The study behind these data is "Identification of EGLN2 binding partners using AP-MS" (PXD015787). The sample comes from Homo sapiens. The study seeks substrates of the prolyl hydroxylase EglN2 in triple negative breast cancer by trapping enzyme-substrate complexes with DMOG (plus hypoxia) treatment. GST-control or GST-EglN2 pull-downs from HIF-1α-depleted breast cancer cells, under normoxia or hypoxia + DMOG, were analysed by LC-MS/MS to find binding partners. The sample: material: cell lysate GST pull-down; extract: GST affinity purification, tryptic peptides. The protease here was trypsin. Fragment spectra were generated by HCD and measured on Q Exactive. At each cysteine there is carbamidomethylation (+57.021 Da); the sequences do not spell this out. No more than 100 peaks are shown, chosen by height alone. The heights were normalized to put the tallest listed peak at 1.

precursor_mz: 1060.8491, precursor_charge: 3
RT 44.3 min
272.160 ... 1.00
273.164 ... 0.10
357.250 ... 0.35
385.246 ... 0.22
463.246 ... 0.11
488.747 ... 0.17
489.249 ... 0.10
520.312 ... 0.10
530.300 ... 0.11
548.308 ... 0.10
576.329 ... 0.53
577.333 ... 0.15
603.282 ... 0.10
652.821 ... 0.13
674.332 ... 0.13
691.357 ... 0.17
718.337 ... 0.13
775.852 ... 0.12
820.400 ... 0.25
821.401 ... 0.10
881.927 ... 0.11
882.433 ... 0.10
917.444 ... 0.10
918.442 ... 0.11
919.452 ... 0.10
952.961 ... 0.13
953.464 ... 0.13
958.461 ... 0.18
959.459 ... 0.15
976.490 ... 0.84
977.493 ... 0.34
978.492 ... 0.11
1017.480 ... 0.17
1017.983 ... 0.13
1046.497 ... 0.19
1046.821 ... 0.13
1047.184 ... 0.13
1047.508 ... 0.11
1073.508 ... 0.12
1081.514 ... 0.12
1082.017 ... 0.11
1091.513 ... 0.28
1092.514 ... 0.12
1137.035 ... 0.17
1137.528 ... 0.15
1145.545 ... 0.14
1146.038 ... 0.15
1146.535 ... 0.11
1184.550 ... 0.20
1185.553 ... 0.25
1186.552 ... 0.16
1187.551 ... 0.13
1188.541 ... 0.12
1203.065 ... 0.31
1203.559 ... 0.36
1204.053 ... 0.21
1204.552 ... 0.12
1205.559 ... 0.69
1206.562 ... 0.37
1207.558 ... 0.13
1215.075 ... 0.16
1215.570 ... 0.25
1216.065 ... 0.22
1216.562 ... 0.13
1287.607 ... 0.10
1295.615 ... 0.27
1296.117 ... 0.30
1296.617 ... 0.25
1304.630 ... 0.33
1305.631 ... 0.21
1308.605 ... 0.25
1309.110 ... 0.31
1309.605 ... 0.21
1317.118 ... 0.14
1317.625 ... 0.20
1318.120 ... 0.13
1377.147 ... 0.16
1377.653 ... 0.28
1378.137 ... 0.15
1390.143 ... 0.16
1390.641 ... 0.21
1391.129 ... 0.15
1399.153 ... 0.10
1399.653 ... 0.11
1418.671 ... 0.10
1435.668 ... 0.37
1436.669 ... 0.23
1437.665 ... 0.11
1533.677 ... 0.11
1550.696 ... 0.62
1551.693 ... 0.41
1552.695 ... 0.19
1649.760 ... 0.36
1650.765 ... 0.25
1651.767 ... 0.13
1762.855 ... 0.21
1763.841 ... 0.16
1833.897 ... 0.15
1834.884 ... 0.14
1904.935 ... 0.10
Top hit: TLGLYGK(carb)DQQEAALVDMVNDGVEDLRCK 0.90
Mods: carbamylation on K7
Elemental formula: C133H218N38O48S2
Monoisotopic mass: 3179.5227 Da
Precursor mass error: +0.9 ppm
Matched intensity: 76%
Cleavages seen: 21 of 27
Taxon: Homo sapiens
Measured neutral mass: 3179.525 Da
Residues whose order the peaks leave open: T1-G3, G6-K7, G21-V22, R26-K28
Fragment matches: 272.160 is b3, 273.164 is b3 iso1, 357.250 is a4, 385.246 is b4, 463.246 is y3, 488.747 is y8++, 489.249 is y8++ iso1, 520.312 is a5, 530.300 is b5-H2O, 548.308 is b5, 576.329 is y4, 577.333 is y4 iso1, 603.282 is y10++, 652.821 is y11++, 674.332 is b12++, 691.357 is y5, 718.337 is y12++, 775.852 is y13++, 820.400 is y6, 821.401 is y6 iso1, 881.927 is y15++, 882.433 is y15++ iso1, 917.444 is y16++, 952.961 is y17++, 953.464 is y17++ iso1, 976.490 is y8, 977.493 is y8 iso1, 978.492 is y8 iso2, 1017.480 is y18++, 1017.983 is y18++ iso1, 1073.508 is y9-H2O, 1081.514 is y19++, 1082.017 is y19++ iso1, 1091.513 is y9, 1092.514 is y9 iso1, 1137.035 is y20-NH3++, 1137.528 is y20-NH3++ iso1, 1145.545 is y20++, 1146.038 is y20++ iso1, 1146.535 is y20++ iso2, 1203.065 is y21++, 1203.559 is y21++ iso1, 1204.053 is y21++ iso2, 1204.552 is y21++ iso3, 1205.559 is y10, 1206.562 is y10 iso1, 1207.558 is y10 iso2, 1287.607 is y11-NH3, 1304.630 is y11, 1305.631 is y11 iso1, 1308.605 is y23-NH3++, 1309.110 is y23-NH3++ iso1, 1309.605 is y23-NH3++ iso2, 1317.118 is y23++, 1317.625 is y23++ iso1, 1318.120 is y23++ iso2, 1390.143 is y24-NH3++, 1390.641 is y24-NH3++ iso1, 1435.668 is y12, 1436.669 is y12 iso1, 1437.665 is y12 iso2, 1533.677 is y13-NH3, 1550.696 is y13, 1551.693 is y13 iso1, 1552.695 is y13 iso2, 1649.760 is y14, 1650.765 is y14 iso1, 1651.767 is y14 iso2, 1762.855 is y15, 1833.897 is y16, 1904.935 is y17